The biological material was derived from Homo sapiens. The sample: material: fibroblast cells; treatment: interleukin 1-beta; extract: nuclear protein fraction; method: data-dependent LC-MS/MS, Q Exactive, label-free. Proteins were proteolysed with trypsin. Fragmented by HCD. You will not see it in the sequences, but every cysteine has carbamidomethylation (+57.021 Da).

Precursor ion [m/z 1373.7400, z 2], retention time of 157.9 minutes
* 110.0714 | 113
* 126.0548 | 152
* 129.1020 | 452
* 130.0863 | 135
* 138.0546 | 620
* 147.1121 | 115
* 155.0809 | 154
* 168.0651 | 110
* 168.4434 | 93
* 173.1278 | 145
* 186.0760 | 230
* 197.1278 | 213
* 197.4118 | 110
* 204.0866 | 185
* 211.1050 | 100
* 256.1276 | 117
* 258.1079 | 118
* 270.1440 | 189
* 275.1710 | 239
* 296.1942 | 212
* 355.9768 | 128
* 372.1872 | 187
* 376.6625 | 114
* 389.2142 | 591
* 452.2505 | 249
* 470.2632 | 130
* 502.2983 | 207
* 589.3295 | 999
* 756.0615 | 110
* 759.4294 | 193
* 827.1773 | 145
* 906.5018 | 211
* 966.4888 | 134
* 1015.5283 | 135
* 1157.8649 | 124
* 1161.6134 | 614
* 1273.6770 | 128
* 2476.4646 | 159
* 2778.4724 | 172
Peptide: LTVSSLQESGLKVNQPASFAVSLNGAK picked at isotope +1
Confidence: 35%
Alternatives: LTVSSLQESGLKVNQ[Deamidated]PASFAVSLNGAK (prob. 20%); LTVSSLQESGLKVN[Deamidated]QPASFAVSLNGAK (prob. 15%); LTVSSLQ[Deamidated]ESGLKVNQPASFAVSLNGAK (prob. 15%)
Protein match: Filamin-A (FLNA, P21333); Protein positions: 2335-2361; Organism: Homo sapiens; Measured neutral mass: 2745.465 Da (M+1 peak)
Annotated peaks (top candidate):
y1-H2O	129.1020
y1-NH3	130.0863
y1	147.1121
b2-H2O	197.1278
int PAS	256.1276
int QE	258.1079
y3	275.1710
b3-H2O	296.1942
y4-NH3	372.1872
y4	389.2142
b5-H2O	470.2632
y5	502.2983
y6	589.3295
y8	759.4294
y9	906.5018
y12	1161.6134